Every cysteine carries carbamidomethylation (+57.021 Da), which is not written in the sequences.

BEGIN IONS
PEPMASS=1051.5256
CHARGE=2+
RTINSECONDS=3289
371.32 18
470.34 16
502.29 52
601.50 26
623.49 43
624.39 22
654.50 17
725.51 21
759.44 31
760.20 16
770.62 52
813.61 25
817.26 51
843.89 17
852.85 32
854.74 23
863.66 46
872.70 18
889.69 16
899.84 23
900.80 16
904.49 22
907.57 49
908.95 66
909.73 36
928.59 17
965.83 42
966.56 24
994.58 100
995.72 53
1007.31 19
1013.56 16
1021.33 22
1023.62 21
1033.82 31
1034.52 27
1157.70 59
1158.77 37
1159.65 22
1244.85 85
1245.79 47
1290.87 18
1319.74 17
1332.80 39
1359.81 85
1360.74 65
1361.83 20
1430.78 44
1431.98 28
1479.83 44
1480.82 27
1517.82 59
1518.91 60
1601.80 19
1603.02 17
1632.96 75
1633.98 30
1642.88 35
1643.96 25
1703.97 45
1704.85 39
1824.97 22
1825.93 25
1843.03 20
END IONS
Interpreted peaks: 623.49 -> y5; 770.62 -> y6 +F; 907.57 -> y7 +H; 994.58 -> y8 +S; 1157.70 -> y9 +Y; 1244.85 -> y10 +S; 1359.81 -> y11 +D; 1430.78 -> y12 +A; 1517.82 -> y13 +S; 759.44 -> y13^2; 1632.96 -> y14 +D; 817.26 -> y14^2; 1703.97 -> y15 +A; 852.85 -> y15^2; 908.95 -> y16^2 +L; 965.83 -> y17^2 +L; 470.34 -> b5; 1332.80 -> b13; 1479.83 -> b14 +F; 1642.88 -> b15 +Y; 872.70 -> b16^2 +T; 1843.03 -> b17 +V; 889.69 -> y7-H2O; 1007.31 -> y18-H2O^2; 654.50 -> b7-H2O; 725.51 -> b8-H2O; 1824.97 -> b17-H2O; 371.32 -> a4; 624.39 -> y5 isotope; 995.72 -> y8 isotope; 1158.77 -> y9 isotope; 1245.79 -> y10 isotope; 1360.74 -> y11 isotope; 1431.98 -> y12 isotope; 1480.82 -> b14 isotope; 1518.91 -> y13 isotope; 1633.98 -> y14 isotope; 1643.96 -> b15 isotope; 1704.85 -> y15 isotope; 1825.93 -> b17-H2O isotope
Likeliest peptide: ATLLADSADSYSHFYTVLK 0.99
PTMs: none; Chemical formula: C96H144N22O31; Monoisotopic mass: 2101.0368 Da; Explained intensity: 74%; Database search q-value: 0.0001; Protein: Ribosomal protein S9 (Tb08.28F14.630, Q57W62); Residues: 257-275; Protein's organism: Trypanosoma brucei; Neutral mass: 2101.037 Da; Stretches of unproven order: A1-T2, L18-K19

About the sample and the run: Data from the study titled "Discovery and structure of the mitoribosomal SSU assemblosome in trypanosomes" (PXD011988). Organism: Trypanosoma brucei brucei TREU927. The sample: strain: TREU927; material: affinity-purified mitoribosomal small subunit assembly intermediate. Proteins were digested with trypsin. Source instrument: LTQ Orbitrap Elite. The fragment scans are low resolution (about ±0.5 m/z).